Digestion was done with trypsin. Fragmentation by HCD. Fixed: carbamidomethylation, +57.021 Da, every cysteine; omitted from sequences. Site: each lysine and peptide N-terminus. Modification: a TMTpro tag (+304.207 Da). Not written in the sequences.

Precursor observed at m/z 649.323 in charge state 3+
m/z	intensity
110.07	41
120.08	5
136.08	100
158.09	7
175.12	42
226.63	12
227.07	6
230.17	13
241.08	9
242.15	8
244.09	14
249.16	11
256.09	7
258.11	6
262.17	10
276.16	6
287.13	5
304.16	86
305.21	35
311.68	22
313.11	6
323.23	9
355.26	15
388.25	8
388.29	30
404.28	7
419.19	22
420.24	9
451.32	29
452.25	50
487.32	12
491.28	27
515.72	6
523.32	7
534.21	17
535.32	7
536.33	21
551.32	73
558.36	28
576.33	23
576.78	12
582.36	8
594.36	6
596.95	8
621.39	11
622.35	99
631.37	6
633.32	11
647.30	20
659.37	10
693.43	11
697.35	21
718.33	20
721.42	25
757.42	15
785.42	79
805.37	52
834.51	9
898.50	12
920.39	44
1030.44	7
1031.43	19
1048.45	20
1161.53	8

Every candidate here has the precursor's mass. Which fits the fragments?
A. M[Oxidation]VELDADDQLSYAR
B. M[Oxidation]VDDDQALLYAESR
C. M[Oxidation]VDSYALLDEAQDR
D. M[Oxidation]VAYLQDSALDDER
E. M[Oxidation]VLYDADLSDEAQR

D - M[Oxidation]VAYLQDSALDDER. Matched b and y ions per candidate: 3 for A, 3 for B, 3 for C, 15 for D and 3 for E.

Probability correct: 0.99
Ions assigned: 136.08 (imm. Y), 158.09 (y1-NH3), 175.12 (y1), 242.15 (internal LQ), 244.09 (internal QD), 287.13 (y2-NH3), 304.16 (y2), 305.21 (whole tag), 419.19 (y3), 452.25 (b1), 487.32 (b2-CH4SO), 515.72 (y9-H2O++), 523.32 (a2), 534.21 (y4), 551.32 (b2), 558.36 (b3-CH4SO), 594.36 (a3), 622.35 (b3), 647.30 (y5), 718.33 (y6), 721.42 (b4-CH4SO), 757.42 (a4), 785.42 (b4), 805.37 (y7), 834.51 (b5-CH4SO), 898.50 (b5), 920.39 (y8), 1030.44 (y9-H2O), 1031.43 (y9-NH3), 1048.45 (y9), 1161.53 (y10)